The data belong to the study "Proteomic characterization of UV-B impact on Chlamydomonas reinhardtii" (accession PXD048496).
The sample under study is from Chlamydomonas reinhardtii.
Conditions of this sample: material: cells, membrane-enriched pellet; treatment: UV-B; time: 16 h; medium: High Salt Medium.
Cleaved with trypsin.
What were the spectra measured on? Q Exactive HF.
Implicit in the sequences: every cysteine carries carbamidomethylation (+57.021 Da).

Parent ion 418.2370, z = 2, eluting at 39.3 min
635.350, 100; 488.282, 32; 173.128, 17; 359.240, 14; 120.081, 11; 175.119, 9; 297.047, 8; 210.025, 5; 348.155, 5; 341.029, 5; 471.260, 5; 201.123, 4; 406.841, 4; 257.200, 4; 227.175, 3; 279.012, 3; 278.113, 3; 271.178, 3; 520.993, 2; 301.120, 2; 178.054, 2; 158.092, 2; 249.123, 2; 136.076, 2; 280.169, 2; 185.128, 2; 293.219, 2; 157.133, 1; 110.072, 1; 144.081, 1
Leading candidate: SLFEALR (prob. 98%)
Mods: none | Monoisotopic mass: 834.4600 Da | Mass error: -0.6 ppm | Share of listed intensity explained: 80% | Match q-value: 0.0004 | Observed mass: 834.459 Da
Peak labels:
120.081,immonium F
157.133,AL-28 internal
158.092,y1-17
173.128,a2
175.119,y1
185.128,AL internal
201.123,b2
271.178,y2-17
348.155,FEA internal
359.240,y3
471.260,y4-17
488.282,y4
635.350,y5